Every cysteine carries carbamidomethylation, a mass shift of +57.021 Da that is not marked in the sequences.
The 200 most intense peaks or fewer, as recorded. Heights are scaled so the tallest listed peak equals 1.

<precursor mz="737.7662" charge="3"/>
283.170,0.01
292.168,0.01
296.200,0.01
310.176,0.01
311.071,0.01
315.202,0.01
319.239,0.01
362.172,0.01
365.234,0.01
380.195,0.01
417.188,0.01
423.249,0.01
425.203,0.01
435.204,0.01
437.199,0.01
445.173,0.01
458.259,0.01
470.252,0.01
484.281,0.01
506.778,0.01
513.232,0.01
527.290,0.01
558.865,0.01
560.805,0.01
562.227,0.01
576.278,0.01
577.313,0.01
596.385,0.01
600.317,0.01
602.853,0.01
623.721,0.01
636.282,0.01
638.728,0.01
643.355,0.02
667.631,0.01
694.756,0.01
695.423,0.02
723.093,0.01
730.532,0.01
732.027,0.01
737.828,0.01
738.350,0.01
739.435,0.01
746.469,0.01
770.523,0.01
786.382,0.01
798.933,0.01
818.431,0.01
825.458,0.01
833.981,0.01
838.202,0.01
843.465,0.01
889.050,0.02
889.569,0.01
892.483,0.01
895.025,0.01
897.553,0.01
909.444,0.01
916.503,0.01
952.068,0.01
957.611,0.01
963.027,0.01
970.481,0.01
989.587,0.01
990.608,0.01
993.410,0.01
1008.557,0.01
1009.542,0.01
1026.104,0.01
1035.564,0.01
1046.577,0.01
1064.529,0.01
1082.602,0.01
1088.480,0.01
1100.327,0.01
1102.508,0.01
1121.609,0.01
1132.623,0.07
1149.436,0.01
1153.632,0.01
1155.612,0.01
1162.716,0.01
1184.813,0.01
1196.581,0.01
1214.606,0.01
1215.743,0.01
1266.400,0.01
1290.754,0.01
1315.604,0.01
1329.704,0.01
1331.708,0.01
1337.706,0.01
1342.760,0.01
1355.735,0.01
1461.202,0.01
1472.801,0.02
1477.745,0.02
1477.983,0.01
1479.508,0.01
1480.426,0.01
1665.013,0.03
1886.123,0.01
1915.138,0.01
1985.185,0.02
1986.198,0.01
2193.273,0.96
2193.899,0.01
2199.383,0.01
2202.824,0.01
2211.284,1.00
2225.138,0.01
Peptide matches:
  EPAHLLSLFK[hydroxyisobutyryl]DKPLIIYK (0.15)
  EPAHLLSLFKDK[hydroxyisobutyryl]PLIIYK (0.10)
  EPAHLLSLFKDKPLIIYK[hydroxyisobutyryl] (0.05)
The peaks do not settle the modification site.
Identified fragments for the leading candidate: 310.18 -> y2; 746.47 -> y6; 989.59 -> y8; 889.05 -> y14^2; 1985.19 -> y16; 435.20 -> b4; 1008.56 -> b9; 1337.71 -> b11; 895.03 -> b15^2; 292.17 -> y2-H2O; 365.23 -> y6-NH3^2; 417.19 -> b4-H2O; 643.36 -> b6-H2O; 843.47 -> b8-H2O; 2211.28 -> precursor; 1986.20 -> y16 M+1

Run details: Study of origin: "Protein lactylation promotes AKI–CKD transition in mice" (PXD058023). The sample analysed here came from Mus musculus. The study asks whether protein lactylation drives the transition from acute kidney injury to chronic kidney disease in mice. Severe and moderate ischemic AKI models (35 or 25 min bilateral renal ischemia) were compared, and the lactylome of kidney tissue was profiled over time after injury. Sample conditions: material: kidney. The peptides result from digestion with trypsin. MS/MS acquired on timsTOF Pro. Processing: isotope clusters collapsed and converted to charge 1; other peaks left as measured.